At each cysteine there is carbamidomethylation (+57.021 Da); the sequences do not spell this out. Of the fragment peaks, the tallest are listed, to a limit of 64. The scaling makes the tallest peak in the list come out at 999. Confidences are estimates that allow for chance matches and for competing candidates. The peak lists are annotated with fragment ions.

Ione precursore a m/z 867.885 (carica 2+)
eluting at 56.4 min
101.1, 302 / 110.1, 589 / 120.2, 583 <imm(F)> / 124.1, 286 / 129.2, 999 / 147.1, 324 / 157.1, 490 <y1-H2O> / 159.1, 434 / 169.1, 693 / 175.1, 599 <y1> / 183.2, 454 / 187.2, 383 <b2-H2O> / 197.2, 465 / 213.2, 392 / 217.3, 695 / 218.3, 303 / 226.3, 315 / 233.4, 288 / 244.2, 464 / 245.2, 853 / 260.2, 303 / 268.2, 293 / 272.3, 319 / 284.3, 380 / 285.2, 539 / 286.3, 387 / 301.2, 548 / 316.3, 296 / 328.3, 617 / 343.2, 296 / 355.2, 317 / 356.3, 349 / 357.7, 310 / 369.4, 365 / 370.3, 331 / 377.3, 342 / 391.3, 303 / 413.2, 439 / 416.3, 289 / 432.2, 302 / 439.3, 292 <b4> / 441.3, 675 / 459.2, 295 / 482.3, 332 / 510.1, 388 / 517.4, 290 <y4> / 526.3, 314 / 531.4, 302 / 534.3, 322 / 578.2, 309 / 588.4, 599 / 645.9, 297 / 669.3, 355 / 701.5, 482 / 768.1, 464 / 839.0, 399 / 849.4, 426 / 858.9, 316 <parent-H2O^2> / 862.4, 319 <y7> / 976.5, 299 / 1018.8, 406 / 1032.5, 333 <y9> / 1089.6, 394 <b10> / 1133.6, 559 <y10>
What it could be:
1. GM(+15.99)FSYTGLSEEQVDR (confidence 0.99)
Chemical formula: C73H111N19O28S
Calculated mass: 1733.7567 Da
Intensity explained: 17%
Bond coverage: 7 of 14
Measured neutral mass: 1733.755 Da

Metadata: The sample: organism: Salmonella enterica serovar Typhimurium; material: cells; medium: M9CA medium with glucose. Enzyme used for proteolysis: trypsin. The measurements were made on Orbitrap Fusion Lumos. Fragments were measured at unit resolution, so match them within 0.5 m/z.